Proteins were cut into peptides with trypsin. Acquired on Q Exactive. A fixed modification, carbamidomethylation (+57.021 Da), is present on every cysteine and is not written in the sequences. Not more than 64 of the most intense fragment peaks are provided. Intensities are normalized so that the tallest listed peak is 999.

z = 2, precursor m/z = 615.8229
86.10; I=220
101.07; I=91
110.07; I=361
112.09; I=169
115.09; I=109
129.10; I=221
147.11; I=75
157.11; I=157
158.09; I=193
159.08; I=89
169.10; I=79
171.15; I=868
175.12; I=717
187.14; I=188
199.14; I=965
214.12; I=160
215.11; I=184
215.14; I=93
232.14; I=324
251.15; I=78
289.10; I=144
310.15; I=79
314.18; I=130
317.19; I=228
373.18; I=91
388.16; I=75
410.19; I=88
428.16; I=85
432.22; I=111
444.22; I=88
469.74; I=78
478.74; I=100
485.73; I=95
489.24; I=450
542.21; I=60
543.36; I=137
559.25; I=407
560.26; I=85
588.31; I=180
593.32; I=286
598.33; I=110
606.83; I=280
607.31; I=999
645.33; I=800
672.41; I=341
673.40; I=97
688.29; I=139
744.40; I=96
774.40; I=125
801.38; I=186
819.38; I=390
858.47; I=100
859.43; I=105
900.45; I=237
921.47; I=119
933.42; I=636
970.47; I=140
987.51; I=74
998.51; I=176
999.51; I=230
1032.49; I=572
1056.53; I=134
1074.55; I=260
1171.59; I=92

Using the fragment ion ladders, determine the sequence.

For precursor m/z 615.8229 and charge 2+: neutral mass 1229.631 Da.

Start at 19.018 (water plus a proton) and follow the y series from the C-terminus:
y1 175.12: +156.10 = R
y2 232.14: +57.02 = G
y? 543.36: +311.22 = residues not identified by this step
y? 672.41: +129.05 = E
y? 858.47: +186.06 = possibly W, or A + D, or E + G (order not shown)
y? 987.51: +129.04 = E
y? 1074.55: +87.04 = S
What is left from the last y ion to MH+: 156.09 = R

For the b series, read from the N-terminus and start from a proton (1.007):
b? 373.18: +372.17 = perhaps W + W
b? 444.22: +71.04 = A
b? 559.25: +115.03 = D
b? 688.29: +129.04 = E
b? 801.38: +113.09 = L/I
b? 900.45: +99.07 = V
b? 999.51: +99.06 = V
b? 1056.53: +57.02 = G
Whole peptide (MH+, less water) minus the last b ion: 156.10 = R

Result: RSEADELVVGR, 1229.636 Da (calculated). The masses do not tell L from I, so that choice is not read from the ladders.

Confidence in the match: firm
Identified fragments:
175.12	y1 +R
232.14	y2 +G
543.36	y5 +LVV
672.41	y6 +E
858.47	y8 +AD
987.51	y9 +E
1074.55	y10 +S
373.18	b3 +RSE
444.22	b4 +A
559.25	b5 +D
688.29	b6 +E
801.38	b7 +L
900.45	b8 +V
999.51	b9 +V
1056.53	b10 +G
157.11	y1-18
158.09	y1-17
215.11	y2-17
314.18	y3-17
970.47	y9-17
542.21	b5-17
606.83	p-18(2+)
607.31	p-17(2+)
86.10	imm. L/I
112.09	imm. R-17